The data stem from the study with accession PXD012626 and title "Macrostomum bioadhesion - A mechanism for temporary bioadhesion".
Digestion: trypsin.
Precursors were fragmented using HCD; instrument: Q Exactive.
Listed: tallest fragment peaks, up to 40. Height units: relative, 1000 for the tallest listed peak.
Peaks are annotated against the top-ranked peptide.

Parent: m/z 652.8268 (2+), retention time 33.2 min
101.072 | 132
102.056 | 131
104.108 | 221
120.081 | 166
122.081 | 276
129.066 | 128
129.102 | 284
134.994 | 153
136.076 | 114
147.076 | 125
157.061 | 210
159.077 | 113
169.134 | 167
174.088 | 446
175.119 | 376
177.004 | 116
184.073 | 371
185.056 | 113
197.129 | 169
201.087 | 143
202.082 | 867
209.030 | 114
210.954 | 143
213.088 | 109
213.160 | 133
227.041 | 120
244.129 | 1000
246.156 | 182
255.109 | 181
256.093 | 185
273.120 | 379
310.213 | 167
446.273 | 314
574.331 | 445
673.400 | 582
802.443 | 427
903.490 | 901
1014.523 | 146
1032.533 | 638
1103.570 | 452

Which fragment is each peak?
y1 +R = 175.119; y2 +A = 246.156; y4 +SL = 446.273; y5 +Q = 574.331; y6 +V = 673.400; y7 +E = 802.443; y8 +T = 903.490; y9 +E = 1032.533; y10 +A = 1103.570; b2 +NS = 202.082; b3 +A = 273.120; y9-H2O = 1014.523; b2-H2O = 184.073; b2-NH3 = 185.056; b3-H2O = 255.109; b3-NH3 = 256.093; a2 = 174.088; int(SA) = 159.077; int(AE) = 201.087; immonium Q = 101.072; immonium E = 102.056

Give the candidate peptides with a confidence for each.
NSAETEVQSLAR (confidence 0.99)

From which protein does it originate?
Uncharacterized protein (BOX15_Mlig008301g1, A0A267G2N0), residues 49 to 60.

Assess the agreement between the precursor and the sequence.
The deviation from the calculated m/z of 652.8257 is +1.7 ppm.

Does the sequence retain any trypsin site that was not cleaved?
Zero.

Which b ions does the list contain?
b2 and b3.